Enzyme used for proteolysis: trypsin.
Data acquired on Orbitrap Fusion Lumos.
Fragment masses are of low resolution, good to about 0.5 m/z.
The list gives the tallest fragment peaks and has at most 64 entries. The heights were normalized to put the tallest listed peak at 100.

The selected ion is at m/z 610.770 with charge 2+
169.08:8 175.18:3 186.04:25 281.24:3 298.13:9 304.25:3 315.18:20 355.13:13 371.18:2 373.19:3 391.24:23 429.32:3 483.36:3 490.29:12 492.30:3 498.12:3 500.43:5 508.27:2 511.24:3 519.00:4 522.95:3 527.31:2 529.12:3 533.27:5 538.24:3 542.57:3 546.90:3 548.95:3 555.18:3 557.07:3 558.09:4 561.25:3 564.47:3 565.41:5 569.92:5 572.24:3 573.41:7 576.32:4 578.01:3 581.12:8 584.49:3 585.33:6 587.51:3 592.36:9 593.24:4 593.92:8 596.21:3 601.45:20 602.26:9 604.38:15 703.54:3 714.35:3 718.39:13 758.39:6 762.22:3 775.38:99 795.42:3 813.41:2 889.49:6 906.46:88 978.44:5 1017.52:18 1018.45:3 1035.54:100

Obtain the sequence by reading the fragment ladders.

Given a precursor m/z of 610.770 and a charge of 2+, the neutral mass equals 1219.525 Da.

y ions read from the C-terminal end; the starting point is water plus a proton (19.018):
y1 175.18: +156.16 = R
y2 304.25: +129.07 = E
y3 391.24: +86.99 = S
y4 490.29: +99.05 = V
y5 604.38: +114.09 = N
y6 718.39: +114.01 = N
y7 775.38: +56.99 = G
y8 906.46: +131.08 = M
y9 1035.54: +129.08 = E
From the last y ion to the intact peptide (MH+): 184.99 = a gap, perhaps A + N, or G + K/Q

b ladder (N-terminus first), start = proton (1.007):
b2 186.04: +185.03 = a gap, perhaps A + N, or G + K/Q
b3 315.18: +129.14 = E

From these steps alone: {185.03}EMGNNVSER.

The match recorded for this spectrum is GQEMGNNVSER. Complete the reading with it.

Gap 185.03 -> GQ (185.080)
Peptide mass: 1219.525 Da (calculated).

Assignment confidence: confident, 99%
Labelled peaks:
169.08 → b2-NH3
175.18 → y1
186.04 → b2
298.13 → b3-NH3
304.25 → y2
315.18 → b3
373.19 → y3-H2O
391.24 → y3
429.32 → b4-NH3
490.29 → y4
604.38 → y5
714.35 → b7-NH3
718.39 → y6
758.39 → y7-NH3
775.38 → y7
813.41 → b8-NH3
906.46 → y8
1017.52 → y9-H2O
1035.54 → y9